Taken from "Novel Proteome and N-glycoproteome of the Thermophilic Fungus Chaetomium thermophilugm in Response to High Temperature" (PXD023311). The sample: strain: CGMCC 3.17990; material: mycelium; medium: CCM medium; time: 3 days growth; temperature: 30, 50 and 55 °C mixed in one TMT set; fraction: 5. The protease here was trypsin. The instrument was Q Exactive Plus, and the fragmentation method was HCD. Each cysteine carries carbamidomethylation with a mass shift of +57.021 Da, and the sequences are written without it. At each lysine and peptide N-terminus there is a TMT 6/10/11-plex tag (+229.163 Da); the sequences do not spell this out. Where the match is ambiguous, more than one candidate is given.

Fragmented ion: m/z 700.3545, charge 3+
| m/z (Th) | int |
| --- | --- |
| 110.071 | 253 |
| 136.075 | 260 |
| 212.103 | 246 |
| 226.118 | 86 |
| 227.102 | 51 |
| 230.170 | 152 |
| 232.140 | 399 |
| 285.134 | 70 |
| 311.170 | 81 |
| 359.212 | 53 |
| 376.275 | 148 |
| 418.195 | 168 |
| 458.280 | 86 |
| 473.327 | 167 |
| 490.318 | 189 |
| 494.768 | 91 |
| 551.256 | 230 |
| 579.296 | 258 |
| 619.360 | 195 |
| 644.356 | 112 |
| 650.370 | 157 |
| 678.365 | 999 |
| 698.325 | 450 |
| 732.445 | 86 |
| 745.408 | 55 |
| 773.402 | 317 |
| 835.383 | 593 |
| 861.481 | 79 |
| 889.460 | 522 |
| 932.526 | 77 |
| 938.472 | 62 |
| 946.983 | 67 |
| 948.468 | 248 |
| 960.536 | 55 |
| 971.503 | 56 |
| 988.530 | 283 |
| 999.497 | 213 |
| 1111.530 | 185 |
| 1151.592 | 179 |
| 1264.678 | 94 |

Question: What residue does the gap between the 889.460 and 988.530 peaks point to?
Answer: Observed 99.070, residue mass 99.068, matched to valine (V).

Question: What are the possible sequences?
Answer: EYGVPNVYIHFFGDGR (prob. 99%)

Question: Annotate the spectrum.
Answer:
* 232.14 = y2
* 551.26 = y5
* 698.33 = y6
* 835.38 = y7
* 418.20 = y7^2
* 948.47 = y8
* 1111.53 = y9
* 359.21 = b1
* 579.30 = b3
* 678.37 = b4
* 889.46 = b6
* 988.53 = b7
* 1151.59 = b8
* 1264.68 = b9
* 971.50 = b7-NH3
* 650.37 = a4
* 960.54 = a7
* 212.10 = int(PN)
* 285.13 = int(HF)
* 311.17 = int(VPN)
* 110.07 = Imm-H
* 136.08 = Imm-Y
* 230.17 = tag ion

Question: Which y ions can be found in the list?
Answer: y2, y5, y6, y7, y8 and y9.

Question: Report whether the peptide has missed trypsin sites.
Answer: Missed cleavages: none.